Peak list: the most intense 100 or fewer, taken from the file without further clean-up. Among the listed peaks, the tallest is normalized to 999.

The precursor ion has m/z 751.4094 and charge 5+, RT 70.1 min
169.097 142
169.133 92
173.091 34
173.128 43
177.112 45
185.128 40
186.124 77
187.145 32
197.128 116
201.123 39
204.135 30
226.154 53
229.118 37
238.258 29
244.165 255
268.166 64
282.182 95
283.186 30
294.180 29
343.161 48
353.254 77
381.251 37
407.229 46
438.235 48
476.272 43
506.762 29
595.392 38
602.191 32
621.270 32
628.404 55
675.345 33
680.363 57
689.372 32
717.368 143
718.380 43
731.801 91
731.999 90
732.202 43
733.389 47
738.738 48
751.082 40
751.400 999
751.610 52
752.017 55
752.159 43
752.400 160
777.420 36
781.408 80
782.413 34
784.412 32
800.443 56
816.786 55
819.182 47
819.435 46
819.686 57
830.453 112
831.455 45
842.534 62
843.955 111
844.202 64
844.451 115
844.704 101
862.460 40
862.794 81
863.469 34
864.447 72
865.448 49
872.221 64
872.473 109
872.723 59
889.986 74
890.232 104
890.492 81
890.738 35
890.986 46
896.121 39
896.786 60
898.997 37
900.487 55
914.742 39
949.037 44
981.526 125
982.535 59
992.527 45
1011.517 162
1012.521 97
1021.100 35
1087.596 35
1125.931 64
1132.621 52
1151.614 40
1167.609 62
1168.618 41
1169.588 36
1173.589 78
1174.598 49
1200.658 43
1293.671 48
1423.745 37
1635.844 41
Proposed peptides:
1. VPAIVDGKFQLGESVSIVRYLADKGVFSEQLYPK: strong
Formula: C174H274N42O50
Monoisotopic mass: 3752.0189 Da
Precursor mass error: -2.2 ppm
Explained intensity: 23%
Bonds covered: 11 of 33
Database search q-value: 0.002
From protein: Glutathione S transferase T1 (GstT1, Q7K0B6)
Location: 56-89
Protein's organism: Drosophila melanogaster
Peak labels:
| m/z | ion |
|---|---|
| 244.17 | y2+ |
| 1011.52 | y8+ |
| 197.13 | b2+ |
| 1012.52 | y8+ M+1 |
| 282.18 | internal PAI |
| 169.13 | a2+ |
| 862.79 | y23+++ M+1 |
| 353.25 | a4+ |
| 864.45 | y7+ |
| 268.17 | b3+ |
| 1167.61 | y10+ |
| 800.44 | y21+++ |
| 226.15 | y2-H2O+ |
| 865.45 | y7+ M+1 |
| 407.23 | y3+ |
| 1168.62 | y10+ M+1 |
| 862.46 | y23+++ |
| 1423.75 | b14-H2O+ |
| 381.25 | b4+ |
| 777.42 | y6+ |
| 283.19 | internal PAI M+1 |

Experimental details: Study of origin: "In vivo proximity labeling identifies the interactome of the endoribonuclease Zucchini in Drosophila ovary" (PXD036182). The sample is from Drosophila melanogaster. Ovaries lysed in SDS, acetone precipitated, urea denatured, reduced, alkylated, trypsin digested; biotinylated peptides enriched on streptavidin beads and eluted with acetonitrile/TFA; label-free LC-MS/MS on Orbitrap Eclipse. Experimental condition: material: ovary; extract: streptavidin-enriched biotinylated peptides. Proteolysis: trypsin. Fragmentation: HCD; instrument: Orbitrap Eclipse.